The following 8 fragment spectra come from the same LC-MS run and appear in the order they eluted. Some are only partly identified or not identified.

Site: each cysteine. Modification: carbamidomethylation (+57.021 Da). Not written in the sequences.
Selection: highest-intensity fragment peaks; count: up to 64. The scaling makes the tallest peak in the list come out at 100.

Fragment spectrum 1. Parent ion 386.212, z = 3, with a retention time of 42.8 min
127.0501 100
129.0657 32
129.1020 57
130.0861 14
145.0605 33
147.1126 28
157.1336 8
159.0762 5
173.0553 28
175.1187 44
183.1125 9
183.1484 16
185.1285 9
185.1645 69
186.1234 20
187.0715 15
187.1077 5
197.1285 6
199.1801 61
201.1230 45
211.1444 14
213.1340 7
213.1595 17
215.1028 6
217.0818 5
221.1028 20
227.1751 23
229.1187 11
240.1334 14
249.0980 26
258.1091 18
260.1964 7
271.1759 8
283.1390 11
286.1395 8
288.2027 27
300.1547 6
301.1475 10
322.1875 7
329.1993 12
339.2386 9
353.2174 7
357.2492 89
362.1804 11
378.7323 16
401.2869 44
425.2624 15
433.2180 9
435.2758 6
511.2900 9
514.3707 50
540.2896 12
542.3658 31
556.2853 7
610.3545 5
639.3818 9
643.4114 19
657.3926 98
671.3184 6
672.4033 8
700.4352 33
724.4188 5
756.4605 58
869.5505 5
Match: no reliable match

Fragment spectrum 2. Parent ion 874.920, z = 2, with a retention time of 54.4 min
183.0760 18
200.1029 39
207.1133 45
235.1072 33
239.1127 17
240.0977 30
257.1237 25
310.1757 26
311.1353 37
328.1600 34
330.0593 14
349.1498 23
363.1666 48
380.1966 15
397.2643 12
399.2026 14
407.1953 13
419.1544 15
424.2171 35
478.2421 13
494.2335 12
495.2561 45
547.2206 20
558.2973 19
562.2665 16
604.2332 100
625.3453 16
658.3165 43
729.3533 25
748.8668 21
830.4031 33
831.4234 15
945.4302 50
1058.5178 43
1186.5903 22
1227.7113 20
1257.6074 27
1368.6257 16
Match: YAQQAQIDTAYANYK as its M+1 isotope (prob. 99%)
Peak assignments:
ion	m/z
y8	945.4302
b3	363.1666
a2	207.1133
y4	495.2561
y9	1058.5178
y5	658.3165
AQ internal	200.1029
y3	424.2171
AQQ internal	328.1600
b2	235.1072
y7	830.4031
y11	1257.6074
y2	310.1757
QQ internal	257.1237
y6	729.3533
YAN internal	349.1498
b5	562.2665
y12-NH3	1368.6257
y3-NH3	407.1953

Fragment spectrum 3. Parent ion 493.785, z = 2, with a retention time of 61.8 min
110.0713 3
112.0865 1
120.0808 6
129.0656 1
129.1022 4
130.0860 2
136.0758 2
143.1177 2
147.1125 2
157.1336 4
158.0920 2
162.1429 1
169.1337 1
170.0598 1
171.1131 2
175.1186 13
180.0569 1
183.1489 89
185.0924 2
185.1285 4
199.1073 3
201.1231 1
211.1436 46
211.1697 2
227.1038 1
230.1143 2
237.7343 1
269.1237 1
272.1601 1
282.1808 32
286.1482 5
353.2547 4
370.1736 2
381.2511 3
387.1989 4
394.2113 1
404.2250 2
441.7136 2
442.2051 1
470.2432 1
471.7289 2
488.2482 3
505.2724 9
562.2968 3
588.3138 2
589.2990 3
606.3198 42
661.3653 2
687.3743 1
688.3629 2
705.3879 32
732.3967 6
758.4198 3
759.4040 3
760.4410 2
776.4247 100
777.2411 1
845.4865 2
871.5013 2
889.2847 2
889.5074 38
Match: PLAVTTTQR (prob. 99%)
Peak assignments:
ion	m/z
y7	776.4247
a2	183.1489
b2	211.1436
y5	606.3198
y8	889.5074
y6	705.3879
b3	282.1808
y1	175.1186
y4	505.2724
y2-NH3	286.1482
y3-NH3	387.1989
LA internal	185.1285
a4	353.2547
LA-CO internal	157.1336
y7-NH3	759.4040
y7-H2O	758.4198
y5-NH3	589.2990
b4	381.2511
y4-NH3	488.2482
AV-CO internal	143.1177
y3	404.2250
y8-H2O	871.5013
AV internal	171.1131
y5-H2O	588.3138
y6-NH3	688.3629
y1-NH3	158.0920
TQ internal	230.1143
AVT internal	272.1601
y6-H2O	687.3743
Imm-R-NH3	112.0865
VT internal	201.1231

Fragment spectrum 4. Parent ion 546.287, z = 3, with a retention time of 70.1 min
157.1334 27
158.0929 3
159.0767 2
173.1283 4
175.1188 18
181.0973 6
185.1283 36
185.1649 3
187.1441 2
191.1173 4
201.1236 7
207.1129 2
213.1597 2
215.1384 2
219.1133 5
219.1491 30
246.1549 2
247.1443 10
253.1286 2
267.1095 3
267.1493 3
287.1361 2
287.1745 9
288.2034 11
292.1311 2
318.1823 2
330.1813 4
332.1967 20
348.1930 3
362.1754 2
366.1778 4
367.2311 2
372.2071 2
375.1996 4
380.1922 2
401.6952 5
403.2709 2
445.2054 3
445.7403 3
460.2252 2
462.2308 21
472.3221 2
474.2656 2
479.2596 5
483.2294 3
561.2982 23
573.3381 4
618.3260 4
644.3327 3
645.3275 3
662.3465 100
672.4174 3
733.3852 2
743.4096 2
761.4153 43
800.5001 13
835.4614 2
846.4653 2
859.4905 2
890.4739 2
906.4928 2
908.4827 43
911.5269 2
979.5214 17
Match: HEIVHN[Deamidated]AYVVADLR (prob. 85%); something unlisted (prob. 15%)
Peak assignments:
ion	m/z
y1	175.1188
y2	288.2034
y5²⁺	287.1745
b7²⁺	401.6952
b4	479.2596
y5	573.3381
b6²⁺	366.1778
b8²⁺	483.2294
b2	267.1095
y1-NH3	158.0929
y7	835.4614
b3	380.1922
y4	474.2656
b3-H2O	362.1754
y8	906.4928

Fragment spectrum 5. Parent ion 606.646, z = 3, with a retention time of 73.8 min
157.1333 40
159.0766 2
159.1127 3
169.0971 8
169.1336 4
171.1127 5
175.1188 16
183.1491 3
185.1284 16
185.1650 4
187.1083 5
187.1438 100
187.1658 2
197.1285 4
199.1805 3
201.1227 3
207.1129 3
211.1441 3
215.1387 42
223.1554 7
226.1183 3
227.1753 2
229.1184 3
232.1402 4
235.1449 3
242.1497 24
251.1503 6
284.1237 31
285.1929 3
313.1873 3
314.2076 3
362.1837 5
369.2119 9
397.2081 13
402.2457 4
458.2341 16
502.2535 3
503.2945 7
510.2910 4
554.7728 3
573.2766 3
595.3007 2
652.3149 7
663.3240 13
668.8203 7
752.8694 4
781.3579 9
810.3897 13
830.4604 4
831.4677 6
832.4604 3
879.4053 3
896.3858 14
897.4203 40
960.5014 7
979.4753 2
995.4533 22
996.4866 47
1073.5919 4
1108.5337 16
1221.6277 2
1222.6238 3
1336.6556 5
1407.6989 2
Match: AIGAPADIIVDEGHPEGR as its M+1 isotope (prob. 99%)
Peak assignments:
ion	m/z
a2	157.1333
PAD internal	284.1237
b3	242.1497
y9	995.4533
y10	1108.5337
b2	185.1284
y4	458.2341
y1	175.1188
y8	896.3858
PADI internal	397.2081
y7	781.3579
y6	652.3149
y12²⁺	668.8203
y12	1336.6556
y2	232.1402
y14²⁺	752.8694
PADII internal	510.2910
a4	285.1929
GAP internal	226.1183
b4	313.1873
y10²⁺	554.7728
b13	1222.6238
y5	595.3007
y11	1221.6277
y13	1407.6989

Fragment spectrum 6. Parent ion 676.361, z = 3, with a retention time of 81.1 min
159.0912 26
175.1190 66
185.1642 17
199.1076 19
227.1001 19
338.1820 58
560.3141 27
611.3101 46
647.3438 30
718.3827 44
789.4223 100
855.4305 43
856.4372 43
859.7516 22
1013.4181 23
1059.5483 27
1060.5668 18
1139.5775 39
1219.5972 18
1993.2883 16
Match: LRPEDPFLGGGVAASGAVASR (prob. 90%)
Peak assignments:
ion	m/z
y9	789.4223
y1	175.1190
b5	611.3101
y8	718.3827
b7	855.4305
b7 M+1	856.4372
b11	1139.5775
y7	647.3438
y13	1059.5483
y6	560.3141
PE internal	227.1001
PE-CO internal	199.1076

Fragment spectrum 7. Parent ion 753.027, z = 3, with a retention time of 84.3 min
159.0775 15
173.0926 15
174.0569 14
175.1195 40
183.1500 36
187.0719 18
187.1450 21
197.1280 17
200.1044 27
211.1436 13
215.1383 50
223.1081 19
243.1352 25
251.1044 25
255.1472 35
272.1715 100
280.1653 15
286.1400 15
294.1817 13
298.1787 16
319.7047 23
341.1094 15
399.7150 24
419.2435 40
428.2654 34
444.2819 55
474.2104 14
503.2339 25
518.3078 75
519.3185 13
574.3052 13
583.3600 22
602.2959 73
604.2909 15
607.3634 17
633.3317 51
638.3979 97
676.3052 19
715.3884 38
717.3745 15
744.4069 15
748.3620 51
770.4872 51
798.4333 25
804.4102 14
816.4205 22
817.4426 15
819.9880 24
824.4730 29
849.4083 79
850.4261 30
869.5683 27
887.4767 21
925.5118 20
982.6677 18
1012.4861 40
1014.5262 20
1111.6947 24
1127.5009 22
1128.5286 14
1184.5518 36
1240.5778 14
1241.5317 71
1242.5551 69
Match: KCDVVLTAQGGDYTN[Deamidated]DVFPR as its M+1 isotope (prob. 90%)
Peak assignments:
ion	m/z
y2	272.1715
y7	849.4083
y4	518.3078
b5	602.2959
y11	1241.5317
y5	633.3317
y6	748.3620
LT internal	215.1383
y3	419.2435
y8	1012.4861
y1	175.1195
b6	715.3884
y2-NH3	255.1472
AQ internal	200.1044
b7-H2O	798.4333
b4	503.2339
b7-H2O²⁺	399.7150
b7	816.4205
y9	1127.5009
b8	887.4767
LT-CO internal	187.1450
y12-H2O²⁺	676.3052
LT-H2O internal	197.1280
TA internal	173.0926
parent²⁺	1128.5286
a5	574.3052

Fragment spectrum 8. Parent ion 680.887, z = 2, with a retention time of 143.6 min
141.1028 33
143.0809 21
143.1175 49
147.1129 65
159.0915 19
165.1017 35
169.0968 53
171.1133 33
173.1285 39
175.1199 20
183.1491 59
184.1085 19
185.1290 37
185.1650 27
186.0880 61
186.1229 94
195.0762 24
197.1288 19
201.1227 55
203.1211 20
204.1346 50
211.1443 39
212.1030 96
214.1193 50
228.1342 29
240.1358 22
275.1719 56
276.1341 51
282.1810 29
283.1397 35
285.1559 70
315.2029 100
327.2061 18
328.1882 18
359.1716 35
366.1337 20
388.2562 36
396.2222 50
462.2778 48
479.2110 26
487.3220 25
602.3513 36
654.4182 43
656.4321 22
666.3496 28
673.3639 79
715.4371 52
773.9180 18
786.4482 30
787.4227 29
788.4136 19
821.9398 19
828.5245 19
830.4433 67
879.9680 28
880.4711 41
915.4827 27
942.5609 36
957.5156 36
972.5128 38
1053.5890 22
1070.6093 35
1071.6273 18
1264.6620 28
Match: AAFQNILDVLAGK as its M+1 isotope (prob. 99%)
Peak assignments:
ion	m/z
y2-H2O	186.1229
y1	147.1129
y3	275.1719
y7	715.4371
y2	204.1346
b9	972.5128
y6	602.3513
y9	942.5609
y4	388.2562
y10	1070.6093
y5	487.3220
y10-NH3	1053.5890
b2	143.0809
y8	828.5245

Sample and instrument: The sample analysed here came from Cupriavidus metallidurans CH34. Cupriavidus metallidurans CH34 and its plasmid-free derivative AE104 were challenged with a toxic metal mix or starved of metals with EDTA and compared with untreated controls. Label-free bottom-up proteomics measured the proteome changes after 3 hours (1.5 cell duplications), in soluble and membrane fractions. Experimental condition: medium: Tris-buffered mineral salt medium with sodium gluconate. The digestion used trypsin. Tandem mass spectra were obtained on Orbitrap Exploris 480 by means of HCD fragmentation.